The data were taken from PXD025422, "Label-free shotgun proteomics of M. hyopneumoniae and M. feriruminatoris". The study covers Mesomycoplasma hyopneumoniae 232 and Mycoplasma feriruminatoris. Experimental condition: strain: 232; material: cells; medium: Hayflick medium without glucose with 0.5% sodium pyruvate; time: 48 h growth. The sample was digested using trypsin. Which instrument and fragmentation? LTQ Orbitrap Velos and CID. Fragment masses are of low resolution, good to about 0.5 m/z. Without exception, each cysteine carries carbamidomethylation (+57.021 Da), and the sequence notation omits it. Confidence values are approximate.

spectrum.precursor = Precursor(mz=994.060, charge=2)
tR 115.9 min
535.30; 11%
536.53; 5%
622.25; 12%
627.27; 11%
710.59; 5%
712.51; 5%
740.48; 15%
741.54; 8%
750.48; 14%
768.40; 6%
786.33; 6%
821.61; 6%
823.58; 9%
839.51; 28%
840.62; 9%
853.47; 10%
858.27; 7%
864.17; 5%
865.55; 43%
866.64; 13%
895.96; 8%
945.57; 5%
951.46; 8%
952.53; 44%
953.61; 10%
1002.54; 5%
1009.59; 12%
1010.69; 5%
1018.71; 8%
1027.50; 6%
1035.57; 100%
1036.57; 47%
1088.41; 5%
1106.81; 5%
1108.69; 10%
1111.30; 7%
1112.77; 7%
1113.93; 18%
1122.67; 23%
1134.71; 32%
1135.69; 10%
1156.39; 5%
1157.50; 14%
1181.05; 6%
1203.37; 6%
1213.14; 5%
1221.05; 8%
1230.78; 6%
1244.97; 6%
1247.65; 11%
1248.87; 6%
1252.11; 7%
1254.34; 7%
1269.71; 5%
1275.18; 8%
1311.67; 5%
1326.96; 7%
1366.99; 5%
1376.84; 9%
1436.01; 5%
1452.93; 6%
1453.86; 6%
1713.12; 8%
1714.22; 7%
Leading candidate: IAAEIIELVGLDQSFLQK (confidence 99%)
Elemental formula: C91H151N21O28 | Matched intensity: 59% | Bond coverage: 10 of 17 | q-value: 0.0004 | Residues the ladder does not order: I1-I6, F15-L16, Q17-K18
Fragment matches: 535.30 y4 | 622.25 y5 | 712.51 a7 | 740.48 b7 | 741.54 b7 isotope | 750.48 y6 | 853.47 b8 | 865.55 y7 | 952.53 b9 | 953.61 b9 isotope | 1009.59 b10 | 1010.69 b10 isotope | 1035.57 y9 | 1036.57 y9 isotope | 1122.67 b11 | 1134.71 y10 | 1135.69 y10 isotope | 1247.65 y11 | 1376.84 y12 | 1452.93 b14 | 1453.86 b14 isotope | 1713.12 b16 | 1714.22 b16 isotope